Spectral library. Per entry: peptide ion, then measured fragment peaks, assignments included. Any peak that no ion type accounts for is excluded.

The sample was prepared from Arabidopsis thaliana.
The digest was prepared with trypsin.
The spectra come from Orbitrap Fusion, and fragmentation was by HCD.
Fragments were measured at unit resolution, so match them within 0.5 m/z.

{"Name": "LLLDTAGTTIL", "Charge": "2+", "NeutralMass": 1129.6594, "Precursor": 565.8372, "moz": [227.17, 245.15, 455.27, 538.38, 556.30, 609.39, 627.32, 684.38, 767.44, 868.43, 869.37, 886.44], "y": [100, 55, 24, 19, 17, 19, 30, 25, 35, 61, 28, 16], "ion": ["b2", "y2", "b4", "b5-H2O", "b5", "b6-H2O", "b6", "b7", "b8-H2O", "b9-H2O", "b9-H2O isotope", "b9"]}
Confidence: 99%

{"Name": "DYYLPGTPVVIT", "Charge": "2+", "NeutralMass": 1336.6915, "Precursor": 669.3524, "moz": [233.12, 251.09, 279.11, 442.24, 443.15, 528.39, 652.27, 660.43, 782.43, 783.44, 784.54, 810.41], "y": [33, 79, 100, 75, 22, 24, 17, 14, 13, 52, 23, 16], "ion": ["y2", "a2", "b2", "b3", "b3 isotope", "y5", "b5", "precursor-H2O++", "a7", "y8", "y8 isotope", "b7"]}
Confidence: 95%

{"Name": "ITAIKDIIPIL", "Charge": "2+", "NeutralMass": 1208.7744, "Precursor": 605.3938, "moz": [215.12, 245.14, 268.21, 342.19, 371.17, 596.33, 642.30, 737.39, 755.41, 756.35, 850.53, 868.58], "y": [34, 19, 26, 91, 24, 18, 34, 16, 78, 30, 20, 100], "ion": ["b2", "y2", "b3-H2O", "y3", "a4", "precursor-H2O++", "b6", "b7-H2O", "b7", "b7 isotope", "b8-H2O", "b8"]}
Confidence: 99%